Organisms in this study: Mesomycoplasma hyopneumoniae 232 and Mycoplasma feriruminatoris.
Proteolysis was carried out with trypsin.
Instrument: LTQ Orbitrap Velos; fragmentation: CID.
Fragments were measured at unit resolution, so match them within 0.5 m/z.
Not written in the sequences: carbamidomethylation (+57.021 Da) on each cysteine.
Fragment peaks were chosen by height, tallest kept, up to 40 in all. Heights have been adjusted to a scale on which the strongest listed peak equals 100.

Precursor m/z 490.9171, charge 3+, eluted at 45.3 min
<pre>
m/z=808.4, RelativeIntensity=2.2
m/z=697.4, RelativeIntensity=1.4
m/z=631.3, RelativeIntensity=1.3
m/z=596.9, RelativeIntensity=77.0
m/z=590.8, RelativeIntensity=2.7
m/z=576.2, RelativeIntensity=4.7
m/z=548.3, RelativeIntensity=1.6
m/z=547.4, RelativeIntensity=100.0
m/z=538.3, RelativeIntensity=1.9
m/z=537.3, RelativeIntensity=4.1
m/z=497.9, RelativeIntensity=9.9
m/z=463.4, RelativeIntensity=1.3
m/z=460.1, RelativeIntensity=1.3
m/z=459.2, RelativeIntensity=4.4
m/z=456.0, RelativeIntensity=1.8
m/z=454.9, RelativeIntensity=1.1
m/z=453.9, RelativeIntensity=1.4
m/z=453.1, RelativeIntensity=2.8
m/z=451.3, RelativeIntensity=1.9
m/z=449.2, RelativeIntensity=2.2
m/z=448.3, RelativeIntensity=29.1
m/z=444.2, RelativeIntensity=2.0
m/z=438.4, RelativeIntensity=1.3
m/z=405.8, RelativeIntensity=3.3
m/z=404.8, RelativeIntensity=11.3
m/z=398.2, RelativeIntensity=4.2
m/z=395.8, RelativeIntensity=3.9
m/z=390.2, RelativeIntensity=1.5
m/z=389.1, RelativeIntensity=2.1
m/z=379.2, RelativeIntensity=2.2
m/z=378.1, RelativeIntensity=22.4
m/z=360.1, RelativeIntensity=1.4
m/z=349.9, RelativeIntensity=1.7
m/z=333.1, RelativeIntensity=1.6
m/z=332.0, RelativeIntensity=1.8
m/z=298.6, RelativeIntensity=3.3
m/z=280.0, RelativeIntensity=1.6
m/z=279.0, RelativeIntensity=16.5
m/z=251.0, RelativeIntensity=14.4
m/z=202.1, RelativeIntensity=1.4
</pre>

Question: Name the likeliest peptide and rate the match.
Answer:
1) DYVVVSPDHGGAVR, 0.99

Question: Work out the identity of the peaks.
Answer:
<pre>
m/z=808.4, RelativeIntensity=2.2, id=y8
m/z=697.4, RelativeIntensity=1.4, id=?
m/z=631.3, RelativeIntensity=1.3, id=?
m/z=596.9, RelativeIntensity=77.0, id=y12²⁺
m/z=590.8, RelativeIntensity=2.7, id=?
m/z=576.2, RelativeIntensity=4.7, id=b5
m/z=548.3, RelativeIntensity=1.6, id=?
m/z=547.4, RelativeIntensity=100.0, id=y11²⁺
m/z=538.3, RelativeIntensity=1.9, id=?
m/z=537.3, RelativeIntensity=4.1, id=?
m/z=497.9, RelativeIntensity=9.9, id=y10²⁺ or b9-H2O²⁺
m/z=463.4, RelativeIntensity=1.3, id=?
m/z=460.1, RelativeIntensity=1.3, id=?
m/z=459.2, RelativeIntensity=4.4, id=?
m/z=456.0, RelativeIntensity=1.8, id=?
m/z=454.9, RelativeIntensity=1.1, id=?
m/z=453.9, RelativeIntensity=1.4, id=?
m/z=453.1, RelativeIntensity=2.8, id=?
m/z=451.3, RelativeIntensity=1.9, id=?
m/z=449.2, RelativeIntensity=2.2, id=?
m/z=448.3, RelativeIntensity=29.1, id=y9²⁺
m/z=444.2, RelativeIntensity=2.0, id=?
m/z=438.4, RelativeIntensity=1.3, id=?
m/z=405.8, RelativeIntensity=3.3, id=?
m/z=404.8, RelativeIntensity=11.3, id=y8²⁺
m/z=398.2, RelativeIntensity=4.2, id=y12³⁺
m/z=395.8, RelativeIntensity=3.9, id=y8-H2O²⁺
m/z=390.2, RelativeIntensity=1.5, id=?
m/z=389.1, RelativeIntensity=2.1, id=?
m/z=379.2, RelativeIntensity=2.2, id=b3 isotope
m/z=378.1, RelativeIntensity=22.4, id=b3
m/z=360.1, RelativeIntensity=1.4, id=?
m/z=349.9, RelativeIntensity=1.7, id=?
m/z=333.1, RelativeIntensity=1.6, id=?
m/z=332.0, RelativeIntensity=1.8, id=?
m/z=298.6, RelativeIntensity=3.3, id=y6²⁺
m/z=280.0, RelativeIntensity=1.6, id=?
m/z=279.0, RelativeIntensity=16.5, id=b2
m/z=251.0, RelativeIntensity=14.4, id=a2
m/z=202.1, RelativeIntensity=1.4, id=?
</pre>

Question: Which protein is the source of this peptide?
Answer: ribose-phosphate diphosphokinase (prsA, Q5ZZN2, Mesomycoplasma hyopneumoniae), residues 166 to 179.

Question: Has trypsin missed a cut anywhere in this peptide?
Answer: No missed cleavages.